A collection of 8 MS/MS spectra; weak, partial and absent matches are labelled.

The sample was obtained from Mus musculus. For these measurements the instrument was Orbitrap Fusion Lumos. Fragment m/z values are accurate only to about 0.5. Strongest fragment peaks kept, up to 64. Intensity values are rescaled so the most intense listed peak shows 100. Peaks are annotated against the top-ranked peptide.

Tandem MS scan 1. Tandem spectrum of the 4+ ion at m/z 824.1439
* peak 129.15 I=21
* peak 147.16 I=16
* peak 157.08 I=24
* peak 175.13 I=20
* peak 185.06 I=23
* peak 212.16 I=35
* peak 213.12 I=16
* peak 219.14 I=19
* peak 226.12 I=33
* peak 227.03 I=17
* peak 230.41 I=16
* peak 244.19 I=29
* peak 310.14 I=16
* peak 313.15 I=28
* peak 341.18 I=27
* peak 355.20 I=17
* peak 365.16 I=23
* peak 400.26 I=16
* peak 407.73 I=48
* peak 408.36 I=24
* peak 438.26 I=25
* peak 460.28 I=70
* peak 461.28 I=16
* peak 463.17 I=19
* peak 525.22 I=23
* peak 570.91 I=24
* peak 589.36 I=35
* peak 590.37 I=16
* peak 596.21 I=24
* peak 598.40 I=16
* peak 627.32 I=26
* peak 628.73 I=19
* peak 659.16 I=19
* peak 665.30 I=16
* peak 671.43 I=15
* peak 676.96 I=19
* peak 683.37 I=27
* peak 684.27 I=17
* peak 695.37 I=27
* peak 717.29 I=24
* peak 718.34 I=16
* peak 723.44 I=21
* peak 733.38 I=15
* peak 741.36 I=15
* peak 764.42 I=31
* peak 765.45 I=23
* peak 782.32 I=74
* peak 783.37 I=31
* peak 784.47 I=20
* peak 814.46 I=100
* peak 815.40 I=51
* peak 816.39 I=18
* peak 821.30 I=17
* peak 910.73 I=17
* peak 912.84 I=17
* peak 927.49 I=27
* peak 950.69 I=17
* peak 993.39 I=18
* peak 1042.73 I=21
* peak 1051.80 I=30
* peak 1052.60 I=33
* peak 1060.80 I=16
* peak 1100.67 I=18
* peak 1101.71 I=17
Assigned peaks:
y1 +R	175.13
y4 +PTS	460.28
y5 +E	589.36
y6 +Q	717.29
y7 +P	814.46
y7(2+)	407.73
y8 +L	927.49
y19(2+)	1100.67
b2 +SP	185.06
b5 +PDQ	525.22
b7 +SA	683.37
b8 +V	782.32
y2-H2O	244.19
b7-H2O	665.30
b8-H2O	764.42
a2	157.08
y19-H3PO4(2+) or y18(2+)	1051.80
y4 isotope	461.28
y5 isotope	590.37
b8 isotope	783.37
y7 isotope	815.40
Match: SPPDQSAVPNTPPST[+79.9663]PVKLEEDLPQEPTSR
Confidence: 75%
Next best: SPPDQSAVPNTPPS[+79.9663]TPVKLEEDLPQEPTSR, 15%; SPPDQSAVPNT[+79.9663]PPSTPVKLEEDLPQEPTSR, 10%
Too few site-determining ions to place the modification firmly.

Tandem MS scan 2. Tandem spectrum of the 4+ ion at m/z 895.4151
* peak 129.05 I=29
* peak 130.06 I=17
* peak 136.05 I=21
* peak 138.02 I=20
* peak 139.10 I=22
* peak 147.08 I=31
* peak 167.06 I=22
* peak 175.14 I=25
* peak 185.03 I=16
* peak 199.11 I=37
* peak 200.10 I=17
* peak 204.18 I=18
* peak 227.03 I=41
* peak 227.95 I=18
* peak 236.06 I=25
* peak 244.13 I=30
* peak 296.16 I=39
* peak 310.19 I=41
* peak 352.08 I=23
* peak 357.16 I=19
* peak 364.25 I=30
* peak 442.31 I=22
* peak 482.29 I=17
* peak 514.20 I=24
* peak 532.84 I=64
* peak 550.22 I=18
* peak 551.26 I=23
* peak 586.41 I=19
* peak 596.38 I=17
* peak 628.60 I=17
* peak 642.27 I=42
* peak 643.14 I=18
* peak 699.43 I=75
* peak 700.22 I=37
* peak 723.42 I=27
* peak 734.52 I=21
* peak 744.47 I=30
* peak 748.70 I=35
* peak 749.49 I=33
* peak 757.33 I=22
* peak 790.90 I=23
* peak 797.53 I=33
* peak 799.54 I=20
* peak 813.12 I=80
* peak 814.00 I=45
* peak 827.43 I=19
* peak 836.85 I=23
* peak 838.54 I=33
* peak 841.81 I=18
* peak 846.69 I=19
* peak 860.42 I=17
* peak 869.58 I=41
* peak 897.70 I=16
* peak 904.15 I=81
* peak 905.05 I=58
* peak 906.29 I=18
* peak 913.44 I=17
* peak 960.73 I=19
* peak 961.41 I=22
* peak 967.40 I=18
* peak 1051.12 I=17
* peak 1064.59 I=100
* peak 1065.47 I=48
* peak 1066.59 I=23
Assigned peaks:
y1 +K	147.08
y2 +Y	310.19
y4 +QI	551.26
y6 +GD	723.42
y7 +D	838.54
y8 +E	967.40
y9 +P	1064.59
y9(2+)	532.84
b2 +LL	227.03
b3 +H	364.25
b6 +QHD	744.47
b12(2+)	642.27
b13(2+) +D	699.43
b15(2+) +VQ	813.12
b16(2+) +L	869.58
y1-H2O	129.05
b17-H2O(2+)	904.15
b18-H2O(2+)	960.73
a2	199.11
b16-H2O(2+) or a8	860.42
Y immonium	136.05
y9 isotope	1065.47
Match: LLHQHDGSGSLHDVQLSLPSS[+79.9663]PEPEDGDQIYK
Confidence: 50%
Next best: LLHQHDGSGSLHDVQLSLPS[+79.9663]SPEPEDGDQIYK, 25%; LLHQHDGSGSLHDVQLS[+79.9663]LPSSPEPEDGDQIYK, 20%
Too few site-determining ions to place the modification firmly.

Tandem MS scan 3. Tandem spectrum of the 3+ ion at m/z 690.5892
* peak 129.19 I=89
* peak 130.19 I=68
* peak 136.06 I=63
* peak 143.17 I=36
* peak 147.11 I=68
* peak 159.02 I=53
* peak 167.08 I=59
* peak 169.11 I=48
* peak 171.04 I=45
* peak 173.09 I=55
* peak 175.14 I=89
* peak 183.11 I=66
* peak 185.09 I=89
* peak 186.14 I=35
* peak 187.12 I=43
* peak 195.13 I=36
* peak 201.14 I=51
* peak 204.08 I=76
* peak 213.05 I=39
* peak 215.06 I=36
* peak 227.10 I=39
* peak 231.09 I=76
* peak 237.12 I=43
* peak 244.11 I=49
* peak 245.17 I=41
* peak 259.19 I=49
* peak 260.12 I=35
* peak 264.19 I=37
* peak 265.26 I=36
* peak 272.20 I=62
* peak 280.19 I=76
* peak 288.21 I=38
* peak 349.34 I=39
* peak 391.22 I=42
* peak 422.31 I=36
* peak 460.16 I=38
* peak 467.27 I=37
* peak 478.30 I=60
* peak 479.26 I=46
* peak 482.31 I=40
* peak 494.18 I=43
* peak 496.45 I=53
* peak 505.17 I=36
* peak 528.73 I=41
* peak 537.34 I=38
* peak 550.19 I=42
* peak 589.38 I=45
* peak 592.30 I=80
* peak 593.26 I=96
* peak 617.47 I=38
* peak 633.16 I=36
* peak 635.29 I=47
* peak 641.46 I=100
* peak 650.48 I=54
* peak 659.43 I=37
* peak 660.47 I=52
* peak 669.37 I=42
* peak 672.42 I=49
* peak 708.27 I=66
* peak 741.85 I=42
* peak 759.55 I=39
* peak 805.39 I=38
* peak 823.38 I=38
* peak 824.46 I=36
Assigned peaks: -
Match: unassigned

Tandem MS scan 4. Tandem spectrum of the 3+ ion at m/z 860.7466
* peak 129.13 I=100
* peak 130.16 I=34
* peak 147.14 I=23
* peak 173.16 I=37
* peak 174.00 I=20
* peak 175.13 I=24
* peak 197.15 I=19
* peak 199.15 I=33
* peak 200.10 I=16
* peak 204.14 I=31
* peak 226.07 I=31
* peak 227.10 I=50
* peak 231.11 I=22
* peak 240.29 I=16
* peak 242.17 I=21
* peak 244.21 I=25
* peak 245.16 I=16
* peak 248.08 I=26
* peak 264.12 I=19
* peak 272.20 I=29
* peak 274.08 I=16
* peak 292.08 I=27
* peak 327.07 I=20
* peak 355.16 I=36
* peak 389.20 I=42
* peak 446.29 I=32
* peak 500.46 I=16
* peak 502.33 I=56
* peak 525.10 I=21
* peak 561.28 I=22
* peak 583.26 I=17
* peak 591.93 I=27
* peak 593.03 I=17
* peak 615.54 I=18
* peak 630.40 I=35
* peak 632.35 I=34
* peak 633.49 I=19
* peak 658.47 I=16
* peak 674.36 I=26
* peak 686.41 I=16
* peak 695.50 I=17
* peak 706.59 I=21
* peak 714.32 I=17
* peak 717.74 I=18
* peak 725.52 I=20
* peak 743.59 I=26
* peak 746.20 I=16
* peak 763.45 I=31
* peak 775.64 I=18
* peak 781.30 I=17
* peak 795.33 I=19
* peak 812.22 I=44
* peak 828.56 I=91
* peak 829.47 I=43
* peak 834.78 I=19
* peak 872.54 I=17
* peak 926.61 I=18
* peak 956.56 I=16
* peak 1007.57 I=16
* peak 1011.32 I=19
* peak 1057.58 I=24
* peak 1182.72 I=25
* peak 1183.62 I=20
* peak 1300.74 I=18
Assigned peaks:
y1 +K	147.14
y2 +T	248.08
b2 +KP	226.07
b3 +Y	389.20
b5 +QL	630.40
b6 +I	743.59
b9 +AQD	1057.58
b11 +NE	1300.74
y1-H2O	129.13
y2-NH3	231.11
y4-H3PO4	446.29
y5-H3PO4	561.28
y6-H3PO4	632.35
y9-H3PO4	956.56
y11-H3PO4(2+)	591.93
b6-H2O or y19-H2O(3+)	725.52
Match: KPYQLIAQDNEPEKPVADS[+79.9663]ETK
Confidence: 95%

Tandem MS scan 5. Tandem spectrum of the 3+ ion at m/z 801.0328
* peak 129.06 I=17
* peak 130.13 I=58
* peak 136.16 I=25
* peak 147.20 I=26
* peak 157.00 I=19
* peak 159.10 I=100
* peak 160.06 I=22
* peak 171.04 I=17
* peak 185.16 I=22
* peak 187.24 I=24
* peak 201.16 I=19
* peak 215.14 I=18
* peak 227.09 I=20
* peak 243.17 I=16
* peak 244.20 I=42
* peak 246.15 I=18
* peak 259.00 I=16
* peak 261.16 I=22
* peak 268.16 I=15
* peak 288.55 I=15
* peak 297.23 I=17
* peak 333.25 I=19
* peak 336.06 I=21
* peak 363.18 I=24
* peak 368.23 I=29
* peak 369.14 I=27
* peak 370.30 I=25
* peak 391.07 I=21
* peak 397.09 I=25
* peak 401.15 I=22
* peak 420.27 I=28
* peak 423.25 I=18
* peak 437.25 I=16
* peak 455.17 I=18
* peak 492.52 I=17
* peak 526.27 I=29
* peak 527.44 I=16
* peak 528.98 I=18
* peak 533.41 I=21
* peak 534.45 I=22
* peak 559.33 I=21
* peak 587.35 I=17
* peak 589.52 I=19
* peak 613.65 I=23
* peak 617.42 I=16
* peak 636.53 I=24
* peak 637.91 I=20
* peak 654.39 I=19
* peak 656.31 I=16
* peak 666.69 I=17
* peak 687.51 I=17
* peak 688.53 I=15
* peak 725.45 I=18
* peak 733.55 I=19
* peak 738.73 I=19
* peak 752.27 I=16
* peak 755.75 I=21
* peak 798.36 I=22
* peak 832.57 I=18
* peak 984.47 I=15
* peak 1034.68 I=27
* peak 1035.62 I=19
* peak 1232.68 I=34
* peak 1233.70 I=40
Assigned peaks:
y1 +K	147.20
y2 +W	333.25
y3 +S	420.27
y4 +L	533.41
y6 +WI	832.57
y8 +SD	1034.68
y10 +PT	1232.68
b2 +LS	201.16
y1-H2O	129.06
y1-NH3	130.13
b3-H2O	297.23
b4-H2O	368.23
b6-H2O	526.27
b9-H2O	798.36
W immonium	159.10
y8 isotope	1035.62
Match: LSNASASGQWS[+79.9663]PTSDWILSWK
Confidence: 40%
Next best: LSNAS[+79.9663]ASGQWSPTSDWILSWK, 20%; LSNASAS[+79.9663]GQWSPTSDWILSWK, 15%; LS[+79.9663]NASASGQWSPTSDWILSWK, 5%
Too few site-determining ions to place the modification firmly.

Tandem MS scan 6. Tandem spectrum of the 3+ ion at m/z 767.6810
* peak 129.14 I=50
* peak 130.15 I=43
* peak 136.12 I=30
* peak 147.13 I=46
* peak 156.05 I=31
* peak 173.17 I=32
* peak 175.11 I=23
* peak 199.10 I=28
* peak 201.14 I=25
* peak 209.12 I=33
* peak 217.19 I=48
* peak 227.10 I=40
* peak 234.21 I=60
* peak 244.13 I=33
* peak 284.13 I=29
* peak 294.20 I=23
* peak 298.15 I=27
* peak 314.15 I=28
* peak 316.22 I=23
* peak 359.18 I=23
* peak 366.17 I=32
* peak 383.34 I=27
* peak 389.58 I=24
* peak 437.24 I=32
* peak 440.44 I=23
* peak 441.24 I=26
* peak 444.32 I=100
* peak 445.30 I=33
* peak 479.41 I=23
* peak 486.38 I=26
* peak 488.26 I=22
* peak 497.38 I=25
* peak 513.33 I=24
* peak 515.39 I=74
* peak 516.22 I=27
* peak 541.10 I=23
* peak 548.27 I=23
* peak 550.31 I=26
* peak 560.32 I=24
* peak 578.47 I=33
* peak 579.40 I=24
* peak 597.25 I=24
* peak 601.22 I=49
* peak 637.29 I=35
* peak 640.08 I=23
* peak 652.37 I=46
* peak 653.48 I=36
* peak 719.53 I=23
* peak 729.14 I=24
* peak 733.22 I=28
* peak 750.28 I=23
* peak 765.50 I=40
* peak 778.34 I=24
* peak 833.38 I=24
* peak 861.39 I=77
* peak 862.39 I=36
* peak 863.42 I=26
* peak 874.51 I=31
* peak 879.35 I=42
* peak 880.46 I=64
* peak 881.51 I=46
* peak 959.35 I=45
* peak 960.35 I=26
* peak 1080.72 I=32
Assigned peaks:
y1 +K	147.13
y2 +S	234.21
y4 +PL	444.32
y5 +A	515.39
y6 +H	652.37
y7 +L	765.50
y7(2+)	383.34
y8 +D	880.46
y14(2+)	833.38
y16(2+) +HD	959.35
b2 +ES	217.19
b3 +P	314.15
b6 +AHD	637.29
y1-H2O	129.14
b2-H2O	199.10
b7-H2O	750.28
b8-H2O	879.35
y5-H2O or y9(2+)	497.38
y4 isotope	445.30
y5 isotope	516.22
y8 isotope	881.51
Match: ESPAHDMEPFS[+79.9663]IDLHAPLSK
Confidence: 60%
Next best: ES[+79.9663]PAHDMEPFSIDLHAPLSK, 35%
Too few site-determining ions to place the modification firmly.

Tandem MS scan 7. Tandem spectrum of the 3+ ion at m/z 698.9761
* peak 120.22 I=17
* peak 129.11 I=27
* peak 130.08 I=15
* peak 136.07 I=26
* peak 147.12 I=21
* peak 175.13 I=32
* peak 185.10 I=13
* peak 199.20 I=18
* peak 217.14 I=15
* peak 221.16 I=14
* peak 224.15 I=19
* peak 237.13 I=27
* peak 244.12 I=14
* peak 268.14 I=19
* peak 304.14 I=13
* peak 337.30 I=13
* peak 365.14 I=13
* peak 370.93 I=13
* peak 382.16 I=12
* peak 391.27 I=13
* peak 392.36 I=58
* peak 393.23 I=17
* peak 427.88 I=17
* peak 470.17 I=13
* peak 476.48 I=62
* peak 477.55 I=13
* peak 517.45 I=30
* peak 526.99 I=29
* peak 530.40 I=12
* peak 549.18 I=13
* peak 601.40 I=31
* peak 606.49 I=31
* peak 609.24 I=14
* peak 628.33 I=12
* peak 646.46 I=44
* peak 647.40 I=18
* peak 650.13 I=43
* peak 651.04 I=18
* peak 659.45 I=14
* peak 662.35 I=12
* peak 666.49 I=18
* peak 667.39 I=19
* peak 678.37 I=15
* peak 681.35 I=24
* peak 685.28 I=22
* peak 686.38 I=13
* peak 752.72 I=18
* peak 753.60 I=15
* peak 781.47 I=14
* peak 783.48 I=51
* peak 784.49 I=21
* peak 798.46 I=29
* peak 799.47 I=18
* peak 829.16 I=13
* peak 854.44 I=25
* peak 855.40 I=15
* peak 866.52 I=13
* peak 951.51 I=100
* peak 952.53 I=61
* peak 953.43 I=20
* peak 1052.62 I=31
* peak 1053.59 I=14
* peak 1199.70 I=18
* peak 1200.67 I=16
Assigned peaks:
y1 +R	175.13
y4 +ENV	517.45
y5 +E	646.46
y6 +H	783.48
y7(2+) +A	427.88
y8 +P	951.51
y8(2+)	476.48
y9 +T	1052.62
y9(2+)	526.99
y10 +F	1199.70
b2 +SP	185.10
y5-H2O	628.33
b3-H2O	268.14
b7-H3PO4	685.28
b8-H3PO4	798.46
y6(2+) or b7(2+)	392.36
y7 or b15(2+)	854.44
prec-H3PO4(3+)	666.49
F immonium	120.22
y5 isotope	647.40
b7-H3PO4 isotope	686.38
y6 isotope	784.49
b8-H3PO4 isotope	799.47
y8 isotope	952.53
y9 isotope	1053.59
y10 isotope	1200.67
Match: SPTNSS[+79.9663]EIFTPAHEENVR
Confidence: 55%
Next best: SPTNS[+79.9663]SEIFTPAHEENVR, 25%; SPT[+79.9663]NSSEIFTPAHEENVR, 10%
Too few site-determining ions to place the modification firmly.

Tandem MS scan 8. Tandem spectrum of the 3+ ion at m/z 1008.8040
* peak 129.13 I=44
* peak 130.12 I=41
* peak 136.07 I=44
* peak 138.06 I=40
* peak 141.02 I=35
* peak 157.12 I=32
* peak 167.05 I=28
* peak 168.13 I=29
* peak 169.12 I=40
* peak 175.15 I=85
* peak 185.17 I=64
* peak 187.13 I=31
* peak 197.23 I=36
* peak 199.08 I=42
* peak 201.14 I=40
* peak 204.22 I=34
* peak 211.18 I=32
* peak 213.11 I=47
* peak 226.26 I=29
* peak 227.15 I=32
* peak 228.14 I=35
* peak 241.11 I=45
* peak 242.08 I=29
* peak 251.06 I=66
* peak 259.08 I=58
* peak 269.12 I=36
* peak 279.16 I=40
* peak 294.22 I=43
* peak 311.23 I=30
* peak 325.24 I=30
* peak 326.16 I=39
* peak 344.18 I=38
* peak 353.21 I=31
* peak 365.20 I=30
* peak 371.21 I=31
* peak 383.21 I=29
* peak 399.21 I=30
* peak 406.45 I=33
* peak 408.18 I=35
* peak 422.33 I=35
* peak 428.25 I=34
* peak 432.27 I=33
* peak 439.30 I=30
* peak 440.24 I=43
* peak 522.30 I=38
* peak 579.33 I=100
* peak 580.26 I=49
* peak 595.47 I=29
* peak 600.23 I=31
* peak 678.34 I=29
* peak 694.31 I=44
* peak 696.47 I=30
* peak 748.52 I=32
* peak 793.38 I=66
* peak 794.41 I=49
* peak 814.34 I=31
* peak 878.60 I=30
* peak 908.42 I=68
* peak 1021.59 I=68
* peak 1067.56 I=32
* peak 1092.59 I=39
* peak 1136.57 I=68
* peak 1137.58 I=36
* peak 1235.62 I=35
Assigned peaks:
y1 +R	175.15
y4 +AAD	432.27
y5 +F	579.33
y6 +D	694.31
y7 +V	793.38
y8 +D	908.42
y9 +L	1021.59
y10 +D	1136.57
y11 +V	1235.62
b2 +KP	226.26
b4 +IT	440.24
b7(2+) +PDL	383.21
b8 +L	878.60
y1-H2O	157.12
b4-H2O	422.33
b10-H3PO4	1092.59
b11-H3PO4(2+)	595.47
b13-H3PO4(2+)	696.47
b20-H3PO4(2+)	1067.56
a3	311.23
y5 isotope	580.26
y10 isotope	1137.58
Match: KPITPDLLMT[+79.9663]PSDQGDVDLDVDFAADR
Confidence: 80%
Next best: KPITPDLLMTPS[+79.9663]DQGDVDLDVDFAADR, 15%
Too few site-determining ions to place the modification firmly.